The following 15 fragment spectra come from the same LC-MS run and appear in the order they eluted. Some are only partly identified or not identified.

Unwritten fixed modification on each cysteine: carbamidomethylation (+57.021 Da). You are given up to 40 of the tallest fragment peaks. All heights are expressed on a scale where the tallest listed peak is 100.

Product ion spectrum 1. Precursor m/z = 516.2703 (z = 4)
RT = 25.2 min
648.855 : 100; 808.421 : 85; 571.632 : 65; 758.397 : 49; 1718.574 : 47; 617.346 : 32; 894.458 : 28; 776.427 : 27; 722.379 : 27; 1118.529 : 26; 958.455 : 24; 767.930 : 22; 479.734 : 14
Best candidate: SVYPTAFPLKHQQKDM[+15.9949]R
Conf.: fairly confident, 90%
Chemical formula: C92H144N26O26S
Monoisotopic mass: 2061.0466 Da
Mass error: +2.7 ppm
Matched intensity: 68%
Identified fragments:
y7: 958.455
y7(2+): 479.734
y10(2+): 648.855
y11(2+): 722.379
y13(2+): 808.421
y14(3+): 571.632
y7-CH4SO: 894.458
y13-CH4SO(2+): 776.427

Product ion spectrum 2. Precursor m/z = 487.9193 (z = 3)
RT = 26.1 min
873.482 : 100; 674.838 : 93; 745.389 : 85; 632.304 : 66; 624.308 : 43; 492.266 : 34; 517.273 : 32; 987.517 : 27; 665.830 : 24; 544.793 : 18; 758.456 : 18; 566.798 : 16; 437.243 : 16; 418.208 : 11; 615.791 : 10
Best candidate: ITDMQKIDVNER
Conf.: confident, 99%
Chemical formula: C60H104N18O22S
Monoisotopic mass: 1460.7293 Da
Mass error: +4.6 ppm
Matched intensity: 89%
Identified fragments:
y3: 418.208
y4: 517.273
y5: 632.304
y6: 745.389
y7: 873.482
y7(2+): 437.243
y9(2+): 566.798
y10(2+): 624.308
y11(2+): 674.838
y8-H2O(2+): 492.266
y10-NH3(2+): 615.791
y11-H2O(2+): 665.830

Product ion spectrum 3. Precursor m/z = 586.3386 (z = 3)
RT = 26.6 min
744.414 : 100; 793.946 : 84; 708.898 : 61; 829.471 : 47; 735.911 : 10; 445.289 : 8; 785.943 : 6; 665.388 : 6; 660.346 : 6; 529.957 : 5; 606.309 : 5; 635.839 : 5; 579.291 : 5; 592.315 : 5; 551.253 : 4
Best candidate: VAVASSADRIKVDANLK
Conf.: fairly confident, 90%
Chemical formula: C75H133N23O25
Monoisotopic mass: 1755.9843 Da
Mass error: +5.5 ppm
Matched intensity: 86%
Identified fragments:
y12(2+): 665.388
y13(2+): 708.898
y14(2+): 744.414
y15(2+): 793.946
y16(2+): 829.471
y14-NH3(2+): 735.911

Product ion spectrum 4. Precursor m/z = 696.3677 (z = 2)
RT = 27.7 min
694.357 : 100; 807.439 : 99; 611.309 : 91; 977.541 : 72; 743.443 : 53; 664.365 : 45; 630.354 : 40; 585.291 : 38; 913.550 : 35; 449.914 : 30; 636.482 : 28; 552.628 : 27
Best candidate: GLDEGILSM[+15.9949]KAGGK
Conf.: fairly confident, 90%
Chemical formula: C58H102N16O21S
Monoisotopic mass: 1390.7126 Da
Mass error: +5.9 ppm
Matched intensity: 87%
Identified fragments:
y7: 694.357
y8: 807.439
y10: 977.541
y12(2+): 611.309
b6: 585.291
y7-CH4SO: 630.354
y8-CH4SO: 743.443
y10-CH4SO: 913.550
parent-CH4SO(2+): 664.365

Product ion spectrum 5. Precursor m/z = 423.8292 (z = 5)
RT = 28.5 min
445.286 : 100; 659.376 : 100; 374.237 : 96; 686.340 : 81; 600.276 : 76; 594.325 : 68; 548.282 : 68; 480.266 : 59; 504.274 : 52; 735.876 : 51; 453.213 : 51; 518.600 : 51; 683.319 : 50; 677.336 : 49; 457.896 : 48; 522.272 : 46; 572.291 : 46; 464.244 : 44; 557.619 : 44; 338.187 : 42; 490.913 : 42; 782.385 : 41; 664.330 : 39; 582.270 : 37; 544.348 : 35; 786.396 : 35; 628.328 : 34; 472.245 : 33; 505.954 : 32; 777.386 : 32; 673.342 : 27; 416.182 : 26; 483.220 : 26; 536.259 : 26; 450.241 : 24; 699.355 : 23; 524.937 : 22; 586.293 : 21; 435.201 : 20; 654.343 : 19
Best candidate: TVHDFTVKDIDGKDVALNK
Conf.: confident, 99%
Chemical formula: C93H151N25O31
Monoisotopic mass: 2114.1008 Da
Mass error: +4.2 ppm
Matched intensity: 56%
Identified fragments:
y3: 374.237
y4: 445.286
y5: 544.348
y6: 659.376
y9(2+): 480.266
y11(2+): 594.325
y14(3+): 505.954
b3: 338.187
b4: 453.213
b5: 600.276
b9(2+): 522.272
b14(2+): 786.396
b15(3+): 557.619
b4-H2O: 435.201
b5-H2O: 582.270
b6-H2O: 683.319
b7-H2O: 782.385
b14-H2O(2+): 777.386
int DGKD: 416.182
int KDID: 472.245

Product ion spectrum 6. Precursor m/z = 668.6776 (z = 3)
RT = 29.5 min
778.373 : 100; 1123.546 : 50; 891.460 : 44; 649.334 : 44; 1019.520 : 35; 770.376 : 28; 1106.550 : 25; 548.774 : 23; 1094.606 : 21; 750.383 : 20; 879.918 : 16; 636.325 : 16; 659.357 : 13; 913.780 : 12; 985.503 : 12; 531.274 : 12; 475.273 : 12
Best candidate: RLTYDEIQSKTYMEVK
Conf.: fairly confident, 90%
Chemical formula: C88H142N22O29S
Monoisotopic mass: 2003.0034 Da
Mass error: +3.8 ppm
Matched intensity: 72%
Identified fragments:
y6: 770.376
y8: 985.503
b5: 649.334
b6: 778.373
b7: 891.460
b8: 1019.520
b9: 1106.550
b14(2+): 879.918
y9-NH3(2+): 548.774
a6: 750.383

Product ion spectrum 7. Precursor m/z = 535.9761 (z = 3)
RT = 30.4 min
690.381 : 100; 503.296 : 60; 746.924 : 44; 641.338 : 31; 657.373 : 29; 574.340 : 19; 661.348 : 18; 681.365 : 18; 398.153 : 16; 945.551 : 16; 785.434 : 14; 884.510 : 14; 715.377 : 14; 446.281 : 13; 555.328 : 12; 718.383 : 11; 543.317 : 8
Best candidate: IIFRLSGTGSAGATVR
Conf.: fairly confident, 90%
Chemical formula: C70H120N22O21
Monoisotopic mass: 1604.8998 Da
Mass error: +4.1 ppm
Matched intensity: 66%
Identified fragments:
y4: 446.281
y5: 503.296
y6: 574.340
y8: 718.383
y14(2+): 690.381
y15(2+): 746.924
b9: 945.551
y14-H2O(2+): 681.365
b11-H2O(2+): 543.317

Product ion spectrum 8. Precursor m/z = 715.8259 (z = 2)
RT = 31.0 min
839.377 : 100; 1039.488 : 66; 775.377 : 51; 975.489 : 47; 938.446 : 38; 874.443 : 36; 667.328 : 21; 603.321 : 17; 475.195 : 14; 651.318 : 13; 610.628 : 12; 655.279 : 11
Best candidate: NGGYTVGDFM[+15.9949]TPR
Conf.: fairly confident, 90%
Chemical formula: C61H91N17O21S
Monoisotopic mass: 1429.6296 Da
Mass error: +5.3 ppm
Matched intensity: 92%
Identified fragments:
y5: 667.328
y7: 839.377
y8: 938.446
y9: 1039.488
y5-CH4SO: 603.321
y7-CH4SO: 775.377
y8-CH4SO: 874.443
y9-CH4SO: 975.489
b5-H2O: 475.195

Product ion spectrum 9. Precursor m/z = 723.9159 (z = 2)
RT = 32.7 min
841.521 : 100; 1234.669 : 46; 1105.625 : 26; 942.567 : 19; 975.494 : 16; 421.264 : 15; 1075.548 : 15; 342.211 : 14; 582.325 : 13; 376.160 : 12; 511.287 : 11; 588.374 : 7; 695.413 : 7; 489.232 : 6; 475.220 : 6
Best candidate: VIEYTPGVSAVAIK
Conf.: fairly confident, 90%
Chemical formula: C67H111N15O20
Monoisotopic mass: 1445.8130 Da
Mass error: +2.9 ppm
Matched intensity: 72%
Identified fragments:
y6: 588.374
y9: 841.521
y9(2+): 421.264
y10: 942.567
y11: 1105.625
y12: 1234.669
int PGVSAV: 511.287

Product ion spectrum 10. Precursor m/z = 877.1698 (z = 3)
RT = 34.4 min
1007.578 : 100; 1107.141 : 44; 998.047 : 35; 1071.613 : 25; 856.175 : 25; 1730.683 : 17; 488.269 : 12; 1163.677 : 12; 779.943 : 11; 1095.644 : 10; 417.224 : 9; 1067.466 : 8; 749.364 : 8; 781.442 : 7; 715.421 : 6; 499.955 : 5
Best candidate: GM[+15.9949]VLAKPGSITPHTKFEAIIYVLK
Conf.: fairly confident, 90%
Chemical formula: C123H201N29O32S
Monoisotopic mass: 2628.4713 Da
Mass error: +6.2 ppm
Matched intensity: 74%
Identified fragments:
y9: 1095.644
y13(2+): 779.943
y18(2+): 1007.578
y19(2+): 1071.613
y20(2+): 1107.141
y21(2+): 1163.677
b4: 417.224
b19(2+): 998.047

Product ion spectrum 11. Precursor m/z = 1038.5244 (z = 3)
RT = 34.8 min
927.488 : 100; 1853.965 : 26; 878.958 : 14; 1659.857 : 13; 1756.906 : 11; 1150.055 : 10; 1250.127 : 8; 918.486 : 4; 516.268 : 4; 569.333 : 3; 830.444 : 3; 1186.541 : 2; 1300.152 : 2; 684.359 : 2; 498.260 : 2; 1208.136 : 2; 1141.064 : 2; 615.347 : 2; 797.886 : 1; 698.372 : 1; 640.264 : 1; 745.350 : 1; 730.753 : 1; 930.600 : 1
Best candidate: ESSENGKTENLAPAGLDEQWPVVMLSLAK
Conf.: tentative, 60%
Other candidates: none of these [tentative, 40%]
Identified fragments:
y16: 1756.906
y16(2+): 878.958
y17: 1853.965
y17(2+): 927.488
y17-H2O(2+): 918.486

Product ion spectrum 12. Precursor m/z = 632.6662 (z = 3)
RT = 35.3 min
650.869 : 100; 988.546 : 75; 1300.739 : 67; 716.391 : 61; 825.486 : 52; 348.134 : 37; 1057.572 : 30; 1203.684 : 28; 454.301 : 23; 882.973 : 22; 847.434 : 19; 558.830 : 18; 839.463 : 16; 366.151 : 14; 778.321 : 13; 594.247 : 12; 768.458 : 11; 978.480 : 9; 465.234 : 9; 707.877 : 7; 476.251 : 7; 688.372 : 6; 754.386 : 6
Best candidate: MSFVMPSKYGSNLPLPK
Conf.: confident, 99%
Chemical formula: C87H138N20O23S2
Monoisotopic mass: 1894.9685 Da
Mass error: +4.4 ppm
Matched intensity: 84%
Identified fragments:
y4: 454.301
y7: 768.458
y8: 825.486
y9: 988.546
y10(2+): 558.830
y11: 1203.684
y12: 1300.739
y12(2+): 650.869
y13(2+): 716.391
y15(2+): 839.463
y16(2+): 882.973
b3: 366.151
y13-NH3(2+): 707.877
b3-H2O: 348.134
int PSKY: 476.251

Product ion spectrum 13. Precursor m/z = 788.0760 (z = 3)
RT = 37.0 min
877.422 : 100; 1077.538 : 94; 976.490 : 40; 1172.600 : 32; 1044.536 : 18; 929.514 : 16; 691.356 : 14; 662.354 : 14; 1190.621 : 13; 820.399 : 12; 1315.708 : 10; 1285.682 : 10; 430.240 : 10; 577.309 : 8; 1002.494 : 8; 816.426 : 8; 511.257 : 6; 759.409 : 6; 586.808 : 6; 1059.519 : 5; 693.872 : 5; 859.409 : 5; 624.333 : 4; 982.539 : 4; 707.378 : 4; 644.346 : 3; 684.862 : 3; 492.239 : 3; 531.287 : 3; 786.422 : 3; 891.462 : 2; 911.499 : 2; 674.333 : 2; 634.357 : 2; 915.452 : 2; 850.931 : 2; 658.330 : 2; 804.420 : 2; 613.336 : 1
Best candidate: GLSEKFPGIDQITVGENFSPAR
Conf.: confident, 99%
Chemical formula: C105H164N28O34
Monoisotopic mass: 2361.1965 Da
Mass error: +4.1 ppm
Matched intensity: 90%
Identified fragments:
y4: 430.240
y5: 577.309
y6: 691.356
y7: 820.399
y8: 877.422
y9: 976.490
y10: 1077.538
y11: 1190.621
y16(2+): 850.931
b6: 662.354
b7: 759.409
b8: 816.426
b9: 929.514
b10: 1044.536
b11: 1172.600
b11(2+): 586.808
b12: 1285.682
b13(2+): 693.872
y6-NH3: 674.333
y8-H2O: 859.409
y10-H2O: 1059.519
b6-H2O: 644.346
b9-H2O: 911.499
b13-H2O(2+): 684.862
a6: 634.357
int PGIDQ: 511.257

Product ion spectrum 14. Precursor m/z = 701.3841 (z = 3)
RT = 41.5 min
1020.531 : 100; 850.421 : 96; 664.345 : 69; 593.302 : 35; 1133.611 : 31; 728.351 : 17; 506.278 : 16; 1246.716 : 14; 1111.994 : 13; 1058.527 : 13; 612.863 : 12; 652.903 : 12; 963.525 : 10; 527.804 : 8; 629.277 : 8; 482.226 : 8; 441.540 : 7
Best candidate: [+42.0106]-AEKEEVKLLGIWASPFSR
Conf.: confident, 99%
Chemical formula: C97H152N24O28
Monoisotopic mass: 2101.1208 Da
Mass error: +4.6 ppm
Matched intensity: 84%
Identified fragments:
y4: 506.278
y5: 593.302
y6: 664.345
y7: 850.421
y9: 1020.531
y10: 1133.611
y11: 1246.716
b5: 629.277
b6: 728.351
b4-H2O: 482.226

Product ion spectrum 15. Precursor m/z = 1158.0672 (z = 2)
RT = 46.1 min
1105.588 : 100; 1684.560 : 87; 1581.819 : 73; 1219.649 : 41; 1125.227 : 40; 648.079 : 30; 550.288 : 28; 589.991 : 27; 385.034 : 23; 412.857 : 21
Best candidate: DGVSFEVAQYNPPFTLPFMR
Conf.: tentative, 60%
Other candidates: none of these [tentative, 40%]
Identified fragments:
y4: 550.288
y9: 1105.588
y10: 1219.649
y13: 1581.819

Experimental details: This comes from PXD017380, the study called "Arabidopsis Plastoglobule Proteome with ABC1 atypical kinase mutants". The material is from Arabidopsis thaliana. Sample conditions: strain: Col-0; time: 2.5 weeks growth; medium: soil, 16 hour photoperiod. Enzyme: trypsin. The data come from Q Exactive.